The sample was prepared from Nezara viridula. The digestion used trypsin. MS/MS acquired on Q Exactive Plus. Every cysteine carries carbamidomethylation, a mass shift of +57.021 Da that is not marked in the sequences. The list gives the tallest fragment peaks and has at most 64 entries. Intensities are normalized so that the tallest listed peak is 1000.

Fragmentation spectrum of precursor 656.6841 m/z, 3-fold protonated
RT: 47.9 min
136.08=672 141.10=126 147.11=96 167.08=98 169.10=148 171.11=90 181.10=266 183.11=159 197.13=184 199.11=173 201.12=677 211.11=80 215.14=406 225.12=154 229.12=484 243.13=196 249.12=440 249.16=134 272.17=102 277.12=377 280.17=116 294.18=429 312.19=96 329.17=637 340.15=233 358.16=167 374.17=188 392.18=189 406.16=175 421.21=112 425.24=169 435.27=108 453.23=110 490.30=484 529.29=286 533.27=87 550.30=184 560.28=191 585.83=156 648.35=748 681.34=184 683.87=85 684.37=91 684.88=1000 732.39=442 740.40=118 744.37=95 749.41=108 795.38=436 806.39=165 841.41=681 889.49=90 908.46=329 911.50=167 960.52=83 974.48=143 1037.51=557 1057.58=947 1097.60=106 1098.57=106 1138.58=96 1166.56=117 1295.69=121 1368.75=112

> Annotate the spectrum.
147.11 y1, 889.49 y7, 960.52 y8, 1057.58 y9, 529.29 y9++, 585.83 y10++, 1368.75 y12, 684.88 y12++, 749.41 y13++, 243.13 b2, 358.16 b3, 740.40 y13-H2O++, 911.50 y16-NH3++, 225.12 b2-H2O, 340.15 b3-H2O, 453.23 b4-H2O, 215.14 a2, 294.18 int. PTL-H2O, 312.19 int. PTL

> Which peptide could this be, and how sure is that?
ELDLEPTLPANFLRPDK
Confidence in the match: secure
Probable second peptide in the scan: FEELNMDLFR, 2+, precursor 657.31. Ions: 277.12 b2, 406.16 b3, 435.27 y3, 550.30 y4, 681.34 y5, 795.38 y6, 908.46 y7, 1037.51 y8